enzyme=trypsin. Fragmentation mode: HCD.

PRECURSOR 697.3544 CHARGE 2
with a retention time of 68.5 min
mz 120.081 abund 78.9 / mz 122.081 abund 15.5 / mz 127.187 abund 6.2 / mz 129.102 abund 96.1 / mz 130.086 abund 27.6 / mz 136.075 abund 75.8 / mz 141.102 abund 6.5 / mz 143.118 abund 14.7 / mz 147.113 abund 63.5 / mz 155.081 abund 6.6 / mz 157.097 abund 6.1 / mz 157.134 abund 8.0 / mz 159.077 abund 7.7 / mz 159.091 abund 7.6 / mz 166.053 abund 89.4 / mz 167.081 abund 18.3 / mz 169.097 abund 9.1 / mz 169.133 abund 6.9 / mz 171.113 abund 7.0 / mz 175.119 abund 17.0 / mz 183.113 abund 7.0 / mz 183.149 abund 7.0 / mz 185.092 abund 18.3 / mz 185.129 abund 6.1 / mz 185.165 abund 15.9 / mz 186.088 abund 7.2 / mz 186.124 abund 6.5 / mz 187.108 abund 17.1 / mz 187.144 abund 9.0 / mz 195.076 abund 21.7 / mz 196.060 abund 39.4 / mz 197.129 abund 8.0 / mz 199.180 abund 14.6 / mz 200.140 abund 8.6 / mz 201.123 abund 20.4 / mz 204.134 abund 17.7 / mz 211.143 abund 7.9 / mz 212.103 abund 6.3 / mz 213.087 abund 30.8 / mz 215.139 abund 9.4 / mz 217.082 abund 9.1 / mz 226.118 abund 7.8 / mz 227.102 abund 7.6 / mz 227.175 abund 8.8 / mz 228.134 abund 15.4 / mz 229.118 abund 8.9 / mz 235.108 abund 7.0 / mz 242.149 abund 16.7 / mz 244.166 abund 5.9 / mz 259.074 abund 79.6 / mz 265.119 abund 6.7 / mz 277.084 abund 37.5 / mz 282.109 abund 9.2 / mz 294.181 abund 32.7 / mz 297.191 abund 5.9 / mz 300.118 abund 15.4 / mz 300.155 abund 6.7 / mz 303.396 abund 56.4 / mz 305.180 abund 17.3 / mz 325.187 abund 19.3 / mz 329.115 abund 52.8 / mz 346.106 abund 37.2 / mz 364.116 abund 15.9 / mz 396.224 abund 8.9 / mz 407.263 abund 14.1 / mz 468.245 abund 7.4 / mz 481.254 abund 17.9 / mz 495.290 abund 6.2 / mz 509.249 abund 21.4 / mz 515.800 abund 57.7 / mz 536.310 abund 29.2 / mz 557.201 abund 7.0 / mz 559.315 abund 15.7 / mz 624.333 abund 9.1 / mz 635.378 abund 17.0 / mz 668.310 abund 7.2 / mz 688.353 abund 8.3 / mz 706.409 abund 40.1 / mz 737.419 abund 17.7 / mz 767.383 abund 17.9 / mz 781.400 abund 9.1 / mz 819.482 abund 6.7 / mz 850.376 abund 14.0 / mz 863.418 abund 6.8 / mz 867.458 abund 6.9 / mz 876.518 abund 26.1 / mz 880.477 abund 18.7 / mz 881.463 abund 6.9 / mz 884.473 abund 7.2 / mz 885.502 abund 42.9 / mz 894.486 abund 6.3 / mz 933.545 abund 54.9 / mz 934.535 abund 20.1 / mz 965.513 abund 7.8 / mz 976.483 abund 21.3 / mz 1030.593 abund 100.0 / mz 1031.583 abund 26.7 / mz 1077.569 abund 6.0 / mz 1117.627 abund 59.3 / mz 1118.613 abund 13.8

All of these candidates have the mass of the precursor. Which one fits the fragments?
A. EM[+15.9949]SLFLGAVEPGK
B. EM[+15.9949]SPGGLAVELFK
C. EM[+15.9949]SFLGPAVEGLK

EM[+15.9949]SPGGLAVELFK, option B.

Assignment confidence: 99%
Matched peaks: 120.081 (imm F), 129.102 (y1-H2O), 130.086 (y1-NH3), 147.113 (y1), 212.103 (internal PGG), 213.087 (b2-CH4SO), 228.134 (internal GGL), 242.149 (internal GLA), 259.074 (b2-H2O), 277.084 (b2), 294.181 (y2), 300.118 (b3-CH4SO), 300.155 (internal AVE), 325.187 (internal PGGL), 346.106 (b3-H2O), 364.116 (b3), 396.224 (internal PGGLA), 407.263 (y3), 495.290 (internal PGGLAV), 515.800 (y10²⁺), 536.310 (y4), 557.201 (b6-H2O), 559.315 (y11²⁺), 635.378 (y5), 688.353 (precursor-H2O²⁺), 706.409 (y6), 876.518 (y8), 933.545 (y9), 1030.593 (y10), 1117.627 (y11)